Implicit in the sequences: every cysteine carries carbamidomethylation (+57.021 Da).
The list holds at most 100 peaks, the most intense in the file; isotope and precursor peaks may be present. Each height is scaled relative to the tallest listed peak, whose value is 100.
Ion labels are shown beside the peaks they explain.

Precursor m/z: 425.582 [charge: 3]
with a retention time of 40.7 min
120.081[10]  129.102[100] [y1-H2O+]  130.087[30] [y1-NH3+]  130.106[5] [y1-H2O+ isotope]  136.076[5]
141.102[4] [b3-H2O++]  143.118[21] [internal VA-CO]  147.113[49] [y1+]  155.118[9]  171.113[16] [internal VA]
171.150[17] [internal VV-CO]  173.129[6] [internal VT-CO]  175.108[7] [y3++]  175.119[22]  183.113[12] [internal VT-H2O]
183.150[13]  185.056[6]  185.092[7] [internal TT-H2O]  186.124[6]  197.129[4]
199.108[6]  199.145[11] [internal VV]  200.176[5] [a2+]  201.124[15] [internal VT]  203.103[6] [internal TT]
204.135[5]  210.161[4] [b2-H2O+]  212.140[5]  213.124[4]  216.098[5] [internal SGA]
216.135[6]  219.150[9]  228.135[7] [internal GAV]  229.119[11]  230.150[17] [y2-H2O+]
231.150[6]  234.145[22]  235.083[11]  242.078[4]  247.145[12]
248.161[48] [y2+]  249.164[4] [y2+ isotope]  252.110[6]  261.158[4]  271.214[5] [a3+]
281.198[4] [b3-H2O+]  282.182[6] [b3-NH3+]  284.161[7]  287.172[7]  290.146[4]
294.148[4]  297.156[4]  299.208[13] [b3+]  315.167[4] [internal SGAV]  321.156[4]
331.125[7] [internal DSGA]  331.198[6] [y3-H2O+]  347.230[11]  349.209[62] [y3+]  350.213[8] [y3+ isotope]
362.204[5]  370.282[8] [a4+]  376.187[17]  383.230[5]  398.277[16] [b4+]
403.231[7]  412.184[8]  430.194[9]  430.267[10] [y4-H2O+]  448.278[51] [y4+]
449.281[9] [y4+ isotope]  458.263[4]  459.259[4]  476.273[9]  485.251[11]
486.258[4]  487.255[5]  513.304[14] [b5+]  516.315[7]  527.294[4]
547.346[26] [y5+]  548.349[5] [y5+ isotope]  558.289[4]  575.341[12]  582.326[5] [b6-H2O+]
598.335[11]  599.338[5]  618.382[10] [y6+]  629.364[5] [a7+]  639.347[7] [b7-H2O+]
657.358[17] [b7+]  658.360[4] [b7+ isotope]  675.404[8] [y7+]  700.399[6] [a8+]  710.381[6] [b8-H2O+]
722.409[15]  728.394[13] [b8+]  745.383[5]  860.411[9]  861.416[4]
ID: KVAVDSGAVVTTK [99%]
Molecular formula: C55H99N15O19 | Theoretical neutral mass: 1273.7242 Da | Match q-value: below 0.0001 | From protein: DNA-directed RNA polymerase subunit beta (rpoB, Q8RHI6) | Taxon: Fusobacterium nucleatum
Apparently also in the isolation window: KFVEISK (2+), giving 234.145 = y2+ | 347.230 = y3+ | 476.273 = y4+ | 575.341 = y5+ | 722.409 = y6+

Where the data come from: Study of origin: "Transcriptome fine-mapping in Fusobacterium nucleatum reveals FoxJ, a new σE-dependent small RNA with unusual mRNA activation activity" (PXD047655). The sample is from Fusobacterium nucleatum subsp. nucleatum ATCC 23726. Recorded for this sample: strain: ATCC 23726; material: cells; genome: NZ_CP028109.1. The digest was prepared with trypsin. Instrument = Orbitrap Fusion; fragmentation = HCD.